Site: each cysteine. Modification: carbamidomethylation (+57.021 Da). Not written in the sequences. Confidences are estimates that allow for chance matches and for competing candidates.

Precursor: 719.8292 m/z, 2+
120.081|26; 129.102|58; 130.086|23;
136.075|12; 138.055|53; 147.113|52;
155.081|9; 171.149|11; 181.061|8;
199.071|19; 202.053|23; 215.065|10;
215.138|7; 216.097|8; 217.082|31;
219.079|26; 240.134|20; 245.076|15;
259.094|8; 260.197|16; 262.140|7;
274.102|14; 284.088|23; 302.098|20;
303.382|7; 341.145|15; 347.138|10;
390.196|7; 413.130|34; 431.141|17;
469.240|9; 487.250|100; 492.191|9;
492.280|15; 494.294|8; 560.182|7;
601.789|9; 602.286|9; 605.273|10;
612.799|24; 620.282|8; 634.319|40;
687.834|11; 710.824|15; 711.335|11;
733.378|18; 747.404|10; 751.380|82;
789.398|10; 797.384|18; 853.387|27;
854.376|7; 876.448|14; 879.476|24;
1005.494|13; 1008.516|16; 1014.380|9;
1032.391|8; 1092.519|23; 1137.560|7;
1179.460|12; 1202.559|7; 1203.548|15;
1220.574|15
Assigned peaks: 147.113 y1 | 260.197 y2 | 494.294 y4 | 751.380 y6 | 879.476 y7 | 1008.516 y8 | 1137.560 y9 | 612.799 y10 2+ | 215.065 b2 | 302.098 b3 | 431.141 b4 | 560.182 b5 | 1032.391 b9 | 1179.460 b10 | 129.102 y1-H2O | 130.086 y1-NH3 | 284.088 b3-H2O | 413.130 b4-H2O | 1014.380 b9-H2O | 274.102 a3 | 710.824 precursor-H2O 2+ | 492.191 int PCSF | 605.273 int PCSFI | 120.081 F immonium
Ranking:
#1 [Acetyl]-GDSEEKPCSFIK: 99%
Theoretical neutral mass: 1437.6446 Da; Precursor error: -0.5 ppm; Cleavages seen: 9 of 11; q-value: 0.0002; Measured neutral mass: 1437.644 Da

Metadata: For digestion, trypsin was used. Fragmentation method: HCD.